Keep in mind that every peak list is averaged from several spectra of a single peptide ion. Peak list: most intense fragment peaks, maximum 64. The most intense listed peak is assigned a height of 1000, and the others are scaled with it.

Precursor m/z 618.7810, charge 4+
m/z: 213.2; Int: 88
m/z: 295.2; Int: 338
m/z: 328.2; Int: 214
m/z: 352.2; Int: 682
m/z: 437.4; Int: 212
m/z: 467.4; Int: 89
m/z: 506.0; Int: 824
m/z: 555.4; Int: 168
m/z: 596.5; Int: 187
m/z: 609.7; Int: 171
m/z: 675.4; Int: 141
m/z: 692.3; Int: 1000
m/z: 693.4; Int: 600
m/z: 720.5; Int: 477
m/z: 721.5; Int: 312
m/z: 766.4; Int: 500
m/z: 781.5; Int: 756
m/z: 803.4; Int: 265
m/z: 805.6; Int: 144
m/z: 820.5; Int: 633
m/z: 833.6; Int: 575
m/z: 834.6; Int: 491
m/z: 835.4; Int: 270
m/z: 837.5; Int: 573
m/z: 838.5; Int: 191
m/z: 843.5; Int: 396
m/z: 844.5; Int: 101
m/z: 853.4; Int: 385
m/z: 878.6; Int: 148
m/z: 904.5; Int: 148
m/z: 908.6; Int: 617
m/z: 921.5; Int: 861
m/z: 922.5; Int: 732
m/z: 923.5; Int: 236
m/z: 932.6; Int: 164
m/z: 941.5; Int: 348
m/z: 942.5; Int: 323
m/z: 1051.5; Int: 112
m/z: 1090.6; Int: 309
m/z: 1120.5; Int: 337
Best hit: DDADHPDSPTSVGGAAAAAELPHDR (90%)
Modifications: none
Chemical formula: C101H154N32O41
Matched intensity: 19%
Cleavages seen: 5 of 24
Order not shown by the fragments: D1-S8, P9-T10, S11-A17, E20-R25
Fragment assignments: y8 (908.6), y7 (837.5), y6 (766.4), b8 (853.4), b11-H2O (1120.5), y7 isotope (838.5), b10 (1051.5), b2-H2O (213.2)

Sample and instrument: Sample from Zea mays. Fragmentation | HCD. The fragment scans are low resolution (about ±0.5 m/z).